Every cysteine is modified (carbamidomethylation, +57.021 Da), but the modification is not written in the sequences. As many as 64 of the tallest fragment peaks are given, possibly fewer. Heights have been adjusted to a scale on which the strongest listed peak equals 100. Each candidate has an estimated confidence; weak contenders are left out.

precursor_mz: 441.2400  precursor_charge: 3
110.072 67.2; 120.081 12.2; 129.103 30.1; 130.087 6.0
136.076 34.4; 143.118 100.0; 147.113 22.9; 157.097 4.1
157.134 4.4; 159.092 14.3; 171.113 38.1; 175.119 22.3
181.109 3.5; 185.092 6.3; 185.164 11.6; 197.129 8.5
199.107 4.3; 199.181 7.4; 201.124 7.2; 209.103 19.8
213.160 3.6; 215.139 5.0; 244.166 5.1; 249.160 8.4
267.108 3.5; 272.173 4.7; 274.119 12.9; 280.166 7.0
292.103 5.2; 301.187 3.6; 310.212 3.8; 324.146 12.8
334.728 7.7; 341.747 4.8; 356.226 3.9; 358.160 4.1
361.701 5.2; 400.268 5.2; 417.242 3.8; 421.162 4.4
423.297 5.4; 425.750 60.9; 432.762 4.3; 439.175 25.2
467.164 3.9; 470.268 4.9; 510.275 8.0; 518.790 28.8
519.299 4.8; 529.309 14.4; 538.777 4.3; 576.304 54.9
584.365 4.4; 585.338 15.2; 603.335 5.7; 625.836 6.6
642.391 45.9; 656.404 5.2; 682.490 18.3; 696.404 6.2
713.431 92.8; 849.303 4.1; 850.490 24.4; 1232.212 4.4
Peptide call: AVDWHALERPK
P(correct): 99%
PTMs: none | Molecular formula: C60H92N18O16 | Calculated monoisotopic mass: 1320.6939 Da | Mass error: +3.2 ppm | Intensity explained: 70% | Source protein: A-kinase-interacting protein 1 (AKIP1, Q9NQ31) | Organism: Homo sapiens | Measured neutral mass: 1320.698 Da | Order not fixed by the main ion series: none
Fragment matches: 110.07 -> H immonium | 129.10 -> y1-18 | 130.09 -> y1-17 | 143.12 -> a2 | 147.11 -> y1 | 159.09 -> W immonium | 171.11 -> b2 | 181.11 -> int(HA-28) | 209.10 -> int(HA) | 244.17 -> y2 | 324.15 -> int(WH) | 400.27 -> y3 | 425.75 -> y7^2 | 439.18 -> int(DWH) | 510.28 -> y8-17^2 | 518.79 -> y8^2 | 529.31 -> y4 | 576.30 -> y9^2 | 625.84 -> y10^2 | 642.39 -> y5 | 696.40 -> y6-17 | 713.43 -> y6 | 850.49 -> y7

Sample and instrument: The sample was obtained from Homo sapiens. Digestion was done with trypsin. Fragmentation was done with HCD.